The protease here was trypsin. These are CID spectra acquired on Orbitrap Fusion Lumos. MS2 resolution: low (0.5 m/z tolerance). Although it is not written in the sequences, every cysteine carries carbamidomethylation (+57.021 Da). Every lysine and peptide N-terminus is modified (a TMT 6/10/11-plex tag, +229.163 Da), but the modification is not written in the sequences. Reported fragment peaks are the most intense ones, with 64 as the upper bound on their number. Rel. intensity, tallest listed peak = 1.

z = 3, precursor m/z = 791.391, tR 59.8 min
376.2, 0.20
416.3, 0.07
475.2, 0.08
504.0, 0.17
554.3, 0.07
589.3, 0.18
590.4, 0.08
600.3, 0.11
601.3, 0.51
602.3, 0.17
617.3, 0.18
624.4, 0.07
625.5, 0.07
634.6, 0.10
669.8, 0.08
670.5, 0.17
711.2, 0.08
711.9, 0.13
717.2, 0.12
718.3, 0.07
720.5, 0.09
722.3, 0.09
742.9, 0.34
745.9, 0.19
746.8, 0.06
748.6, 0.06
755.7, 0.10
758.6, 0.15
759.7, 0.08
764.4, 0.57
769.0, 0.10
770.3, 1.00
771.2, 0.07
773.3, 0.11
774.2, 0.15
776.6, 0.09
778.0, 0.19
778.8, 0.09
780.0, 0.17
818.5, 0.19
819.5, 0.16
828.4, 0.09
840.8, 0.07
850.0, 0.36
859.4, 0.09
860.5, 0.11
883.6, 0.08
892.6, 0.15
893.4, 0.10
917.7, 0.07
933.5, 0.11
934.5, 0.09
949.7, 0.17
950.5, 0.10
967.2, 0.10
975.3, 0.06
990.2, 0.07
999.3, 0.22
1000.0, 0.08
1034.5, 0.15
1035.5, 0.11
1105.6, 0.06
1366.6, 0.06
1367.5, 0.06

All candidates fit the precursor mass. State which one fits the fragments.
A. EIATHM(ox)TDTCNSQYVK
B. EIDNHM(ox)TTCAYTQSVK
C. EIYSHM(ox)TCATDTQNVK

Candidate C: EIYSHM(ox)TCATDTQNVK. Count the b and y ions that match: 6 for A, 6 for B and 22 for C.

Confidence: confident
Marked peaks: y(1) at 376.2 | y(2) at 475.2 | b(6)++ at 504.0 | b(7)++ at 554.3 | y(3) at 589.3 | y(3) isotope at 590.4 | b(3)-H2O at 617.3 | y(9)-H2O++ at 624.4 | b(8)++ or y(14)+++ at 634.6 | b(9)++ at 669.8 | b(10)++ at 720.5 | b(4) at 722.3 | b(11)-H2O++ at 769.0 | b(11)++ at 778.0 | y(5) at 818.5 | b(12)++ at 828.4 | b(5) at 859.4 | y(13)-H2O++ at 860.5 | b(13)++ at 892.6 | y(6) at 933.5 | b(14)++ at 949.7 | y(7) at 1034.5 | y(7) isotope at 1035.5 | y(8) at 1105.6 | y(10) at 1366.6 | y(10) isotope at 1367.5